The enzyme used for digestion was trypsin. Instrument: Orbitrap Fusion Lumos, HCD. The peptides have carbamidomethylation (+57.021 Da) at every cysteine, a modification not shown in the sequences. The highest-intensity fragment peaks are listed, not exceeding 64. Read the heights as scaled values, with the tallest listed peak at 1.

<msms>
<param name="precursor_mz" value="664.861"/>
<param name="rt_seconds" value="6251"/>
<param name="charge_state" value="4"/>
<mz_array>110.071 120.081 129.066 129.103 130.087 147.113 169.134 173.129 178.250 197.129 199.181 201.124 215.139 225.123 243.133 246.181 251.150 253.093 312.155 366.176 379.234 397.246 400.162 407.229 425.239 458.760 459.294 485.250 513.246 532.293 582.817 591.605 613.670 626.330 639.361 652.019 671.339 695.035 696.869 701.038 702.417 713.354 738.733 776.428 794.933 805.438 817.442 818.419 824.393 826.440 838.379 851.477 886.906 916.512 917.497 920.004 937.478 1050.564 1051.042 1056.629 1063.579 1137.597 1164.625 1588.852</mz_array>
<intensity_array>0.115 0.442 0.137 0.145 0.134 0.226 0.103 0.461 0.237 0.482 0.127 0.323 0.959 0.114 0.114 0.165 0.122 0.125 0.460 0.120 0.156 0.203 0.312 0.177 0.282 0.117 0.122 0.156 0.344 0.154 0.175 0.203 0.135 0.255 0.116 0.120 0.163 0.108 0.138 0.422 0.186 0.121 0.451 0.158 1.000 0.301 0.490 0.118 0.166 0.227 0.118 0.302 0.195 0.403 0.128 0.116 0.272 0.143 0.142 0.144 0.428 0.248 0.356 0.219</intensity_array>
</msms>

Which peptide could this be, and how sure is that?
EISLIFDHLPVDITFVDKDNVVK (very strong, 99%)

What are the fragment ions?
110.071: H immonium
120.081: F immonium
129.103: y1-H2O+
130.087: y1-NH3+
147.113: y1+
169.134: PV-CO internal
173.129: y3++
197.129: PV internal
201.124: IS internal
215.139: a2+
225.123: b2-H2O+
243.133: b2+
246.181: y2+
251.150: HL internal
253.093: DH internal
312.155: b3-H2O+
366.176: DHL internal
400.162: FDH internal
425.239: b4-H2O+
458.760: y8++
459.294: y4+
513.246: IFDH internal
532.293: y9++
582.817: y10++
613.670: y16+++
639.361: y11++
652.019: y17+++
695.035: b18+++
696.869: y12++
701.038: y18+++
702.417: y6+
738.733: y19+++
776.428: y20+++
794.933: y14++
805.438: y21+++
817.442: y7+
851.477: y15++
916.512: y8+
920.004: y16++
937.478: b8-H2O+
1050.564: b9-H2O+
1051.042: y18++
1063.579: y9+
1164.625: y10+
1588.852: y14+